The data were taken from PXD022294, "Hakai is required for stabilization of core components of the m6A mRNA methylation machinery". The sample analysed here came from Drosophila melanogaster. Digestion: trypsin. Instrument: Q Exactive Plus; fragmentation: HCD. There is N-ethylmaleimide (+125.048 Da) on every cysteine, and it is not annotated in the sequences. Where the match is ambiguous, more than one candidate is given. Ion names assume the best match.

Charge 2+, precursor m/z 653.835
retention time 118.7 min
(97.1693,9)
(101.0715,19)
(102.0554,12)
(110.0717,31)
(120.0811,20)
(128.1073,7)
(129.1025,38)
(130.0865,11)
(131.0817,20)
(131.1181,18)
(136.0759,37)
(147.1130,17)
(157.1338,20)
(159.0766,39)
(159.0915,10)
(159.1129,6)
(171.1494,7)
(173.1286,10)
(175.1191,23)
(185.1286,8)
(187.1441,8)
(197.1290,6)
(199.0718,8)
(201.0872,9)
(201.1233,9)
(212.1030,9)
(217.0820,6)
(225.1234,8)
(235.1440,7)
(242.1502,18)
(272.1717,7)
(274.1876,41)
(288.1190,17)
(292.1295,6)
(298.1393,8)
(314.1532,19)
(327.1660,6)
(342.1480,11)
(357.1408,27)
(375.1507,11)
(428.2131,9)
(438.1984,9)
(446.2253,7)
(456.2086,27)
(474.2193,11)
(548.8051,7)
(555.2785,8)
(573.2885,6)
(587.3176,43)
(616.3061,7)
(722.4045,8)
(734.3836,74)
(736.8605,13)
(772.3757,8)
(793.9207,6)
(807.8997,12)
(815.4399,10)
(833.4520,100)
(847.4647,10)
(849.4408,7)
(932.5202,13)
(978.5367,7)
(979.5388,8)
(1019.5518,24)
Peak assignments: 175.1191 y1 +R; 274.1876 y2 +V; 587.3176 y5 +PTD; 734.3836 y6 +F; 833.4520 y7 +V; 932.5202 y8 +V; 1019.5518 y9 +S; 159.0766 b2 +SA; 288.1190 b3 +E; 375.1507 b4 +S; 474.2193 b5 +V; 573.2885 b6 +V; 815.4399 y7-H2O; 357.1408 b4-H2O; 456.2086 b5-H2O; 555.2785 b6-H2O; 131.0817 a2; 446.2253 a5; 199.0718 int. ES-H2O; 201.0872 int. AE; 217.0820 int. ES; 102.0554 immonium E; 120.0811 immonium F
Proposed peptides:
- SAESVVFPTDVR 99%
PTMs: none
Monoisotopic mass: 1305.6565 Da
Cleavages seen: 8 of 11
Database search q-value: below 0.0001
Protein's organism: Drosophila melanogaster
Measured neutral mass: 1305.655 Da
Residues whose order the peaks leave open: S1-A2, P8-D10